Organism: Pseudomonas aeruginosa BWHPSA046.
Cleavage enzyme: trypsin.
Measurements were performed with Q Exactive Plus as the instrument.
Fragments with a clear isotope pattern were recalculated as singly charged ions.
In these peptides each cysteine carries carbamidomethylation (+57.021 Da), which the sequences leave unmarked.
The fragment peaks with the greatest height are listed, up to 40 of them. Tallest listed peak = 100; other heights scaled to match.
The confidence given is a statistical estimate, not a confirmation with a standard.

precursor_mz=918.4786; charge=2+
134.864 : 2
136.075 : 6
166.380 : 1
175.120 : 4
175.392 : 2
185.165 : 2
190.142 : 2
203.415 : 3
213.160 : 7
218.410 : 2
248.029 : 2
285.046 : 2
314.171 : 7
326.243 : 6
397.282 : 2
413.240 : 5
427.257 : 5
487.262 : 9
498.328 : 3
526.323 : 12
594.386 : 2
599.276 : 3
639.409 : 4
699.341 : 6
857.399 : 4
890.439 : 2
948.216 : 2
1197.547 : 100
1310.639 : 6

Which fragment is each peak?
175.120 → y1 +R
487.262 → y5
699.341 → y7 +PD
857.399 → y9 +AS
1197.547 → y13
599.276 → y13^2
1310.639 → y14 +L
213.160 → b2 +VL
326.243 → b3 +L
397.282 → b4 +A
526.323 → b5 +E
639.409 → b6 +L
185.165 → a2
498.328 → a5
314.171 → internal LAE
427.257 → internal LLAE

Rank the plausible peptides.
#1 VLLAELPGGEASPDSPGAR, 0.99

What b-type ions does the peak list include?
b2, b3, b4, b5 and b6.

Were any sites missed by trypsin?
None present.